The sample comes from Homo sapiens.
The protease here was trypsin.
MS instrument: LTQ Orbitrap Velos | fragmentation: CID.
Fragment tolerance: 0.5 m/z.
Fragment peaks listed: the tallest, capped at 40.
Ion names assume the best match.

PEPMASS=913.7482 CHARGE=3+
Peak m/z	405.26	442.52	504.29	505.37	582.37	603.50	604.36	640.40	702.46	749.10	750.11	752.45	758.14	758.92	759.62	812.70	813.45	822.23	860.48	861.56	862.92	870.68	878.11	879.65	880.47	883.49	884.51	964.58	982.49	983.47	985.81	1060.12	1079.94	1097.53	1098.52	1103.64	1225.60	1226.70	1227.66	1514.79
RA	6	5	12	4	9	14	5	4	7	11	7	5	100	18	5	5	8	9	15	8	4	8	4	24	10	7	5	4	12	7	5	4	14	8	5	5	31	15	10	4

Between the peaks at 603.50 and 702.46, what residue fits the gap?
Difference 98.96, in line with valine (V) (residue mass 99.07).

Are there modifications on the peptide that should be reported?
Yes. Present: phosphorylation on Y2 and phosphorylation on Y13.

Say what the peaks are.
y3: 405.26
y4: 504.29
y5: 603.50
y6: 702.46
y8: 860.48
y10: 1103.64
y13: 1514.79
y13++: 758.14
y14++: 822.23
y15++: 879.65
y17++: 985.81
y19++: 1079.94
b5: 582.37
b8: 883.49
b9: 982.49
b10: 1097.53
b11: 1225.60
y13-H2O++: 749.10
y15-H2O++: 870.68
b7-H2O: 752.45
b9-H2O: 964.58
b19-H2O++: 1060.12
y4 isotope: 505.37
y5 isotope: 604.36
y8 isotope: 861.56
b9 isotope: 983.47
b10 isotope: 1098.52
b11 isotope: 1226.70

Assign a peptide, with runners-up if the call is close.
VY[Phospho]APASTLVDQPY[Phospho]ANEGTVVVTER, probability 90%; or VYAPAS[Phospho]TLVDQPY[Phospho]ANEGTVVVTER, probability 5%

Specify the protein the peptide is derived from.
Desmoglein-2 (DSG2, Q14126), residues 967 to 990.

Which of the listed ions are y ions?
y3, y4, y5, y6, y8, y10, y13, y14, y15, y17 and y19.

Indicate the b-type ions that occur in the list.
b5, b8, b9, b10 and b11.

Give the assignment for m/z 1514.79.
The signal at m/z 1514.79 is annotated y13: the last 13 residues (PYANEGTVVVTER), charge 1+.